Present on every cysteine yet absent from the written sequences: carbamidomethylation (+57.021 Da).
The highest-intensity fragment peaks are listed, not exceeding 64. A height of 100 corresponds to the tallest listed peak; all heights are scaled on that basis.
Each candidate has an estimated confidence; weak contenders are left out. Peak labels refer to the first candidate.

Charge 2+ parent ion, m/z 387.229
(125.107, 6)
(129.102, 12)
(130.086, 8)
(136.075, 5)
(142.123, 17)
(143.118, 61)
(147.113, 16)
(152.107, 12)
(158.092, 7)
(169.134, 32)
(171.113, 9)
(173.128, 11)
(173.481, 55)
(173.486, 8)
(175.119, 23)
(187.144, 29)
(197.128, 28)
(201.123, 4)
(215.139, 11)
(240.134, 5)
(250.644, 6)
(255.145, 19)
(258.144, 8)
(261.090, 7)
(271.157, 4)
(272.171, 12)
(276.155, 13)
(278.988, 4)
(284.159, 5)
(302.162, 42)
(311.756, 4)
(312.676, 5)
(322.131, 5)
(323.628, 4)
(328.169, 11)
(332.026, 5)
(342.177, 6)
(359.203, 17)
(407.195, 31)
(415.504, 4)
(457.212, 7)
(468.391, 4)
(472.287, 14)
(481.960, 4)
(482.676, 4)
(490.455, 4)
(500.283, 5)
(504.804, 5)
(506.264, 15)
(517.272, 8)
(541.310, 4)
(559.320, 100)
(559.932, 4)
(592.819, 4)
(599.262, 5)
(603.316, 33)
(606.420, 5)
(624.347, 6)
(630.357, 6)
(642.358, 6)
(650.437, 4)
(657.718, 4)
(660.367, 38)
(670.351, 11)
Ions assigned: 158.092 is y1-NH3; 175.119 is y1; 187.144 is a2; 197.128 is b2-H2O; 215.139 is b2; 255.145 is y2-NH3; 271.157 is y5-H2O(2+); 272.171 is y2; 284.159 is b3-H2O; 342.177 is y3-NH3; 359.203 is y3; 472.287 is y4; 541.310 is y5-H2O; 559.320 is y5; 642.358 is y6-H2O; 660.367 is y6
Sequence: LTSLSPR
How sure: 99%
Calculated monoisotopic mass: 772.4443 Da
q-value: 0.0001
Precursor neutral mass: 772.443 Da

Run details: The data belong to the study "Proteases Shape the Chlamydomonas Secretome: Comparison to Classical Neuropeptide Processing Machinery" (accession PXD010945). The sample analysed here came from Chlamydomonas reinhardtii. Sample conditions: material: soluble secretome of mating gametes; extract: SDS-PAGE gel slice, tryptic digest. Protease for the digest: trypsin. The mass spectrometer used was Orbitrap Fusion, with HCD as the fragmentation method.